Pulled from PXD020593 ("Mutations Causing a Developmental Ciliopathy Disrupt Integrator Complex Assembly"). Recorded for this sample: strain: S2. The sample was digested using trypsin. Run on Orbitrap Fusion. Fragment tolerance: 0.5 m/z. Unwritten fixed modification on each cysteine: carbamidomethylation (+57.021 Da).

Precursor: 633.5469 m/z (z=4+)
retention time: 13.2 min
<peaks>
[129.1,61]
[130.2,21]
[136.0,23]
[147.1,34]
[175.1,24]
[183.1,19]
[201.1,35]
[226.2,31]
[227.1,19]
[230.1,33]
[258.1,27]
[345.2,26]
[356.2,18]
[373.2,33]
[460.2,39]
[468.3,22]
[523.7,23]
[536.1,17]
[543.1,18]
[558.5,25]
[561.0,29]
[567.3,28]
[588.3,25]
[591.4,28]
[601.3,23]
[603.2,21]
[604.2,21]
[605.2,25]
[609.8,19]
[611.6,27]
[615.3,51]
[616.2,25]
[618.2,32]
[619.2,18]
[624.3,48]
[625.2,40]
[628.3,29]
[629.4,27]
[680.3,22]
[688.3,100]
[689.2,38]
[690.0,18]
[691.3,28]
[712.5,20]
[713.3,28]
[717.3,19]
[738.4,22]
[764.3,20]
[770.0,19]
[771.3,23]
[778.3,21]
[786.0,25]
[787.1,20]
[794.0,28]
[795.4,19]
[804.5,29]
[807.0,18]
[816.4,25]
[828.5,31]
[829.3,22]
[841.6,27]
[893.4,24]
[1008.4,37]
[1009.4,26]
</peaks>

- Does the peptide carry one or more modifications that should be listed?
  Nope.

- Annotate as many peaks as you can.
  {"175.1": "y1+", "373.2": "y3+", "460.2": "y4+", "591.4": "y5+", "688.3": "y6+", "816.4": "y7+", "618.2": "b5+", "717.3": "b6+", "804.5": "b7+", "567.3": "b10++", "356.2": "y3-NH3+", "523.7": "b9++ or y9++", "615.3": "b16+++ or b11++", "689.2": "y6+ M+1"}

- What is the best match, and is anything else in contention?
  * HHLDDVSNQSPQQTQQPMSPTR: 0.99

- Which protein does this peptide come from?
  Patronin (Patronin, A1ZAU8, Drosophila melanogaster), residues 1210 to 1231 (shared; other genes: 1).

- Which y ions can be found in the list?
  y1, y3, y4, y5, y6 and y7.